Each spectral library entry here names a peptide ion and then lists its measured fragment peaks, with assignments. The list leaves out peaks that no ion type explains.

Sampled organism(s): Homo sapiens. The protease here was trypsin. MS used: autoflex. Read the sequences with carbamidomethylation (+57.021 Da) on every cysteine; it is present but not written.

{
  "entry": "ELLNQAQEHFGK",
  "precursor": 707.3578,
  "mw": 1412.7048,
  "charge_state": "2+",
  "productMz": [338.208,351.199,452.249,488.256,529.748,586.294,598.314,617.303,642.851,698.351,698.842,728.332,745.359,816.398,944.459,1041.476,1058.500,1250.570],
  "abundance": [0.17,0.22,0.15,0.14,0.19,0.56,0.11,0.20,0.12,0.60,0.44,0.27,0.26,1.00,0.26,0.15,0.37,0.15],
  "label": ["b(3)-H2O","y(3)","b(4)-H2O","y(4)","y(9)++","y(10)++","b(5)","y(5)","y(11)++","parent-H2O++","parent-NH3++","y(6)-NH3","y(6)","y(7)","y(8)","y(9)-NH3","y(9)","b(11)-NH3"]
}
How sure: 99%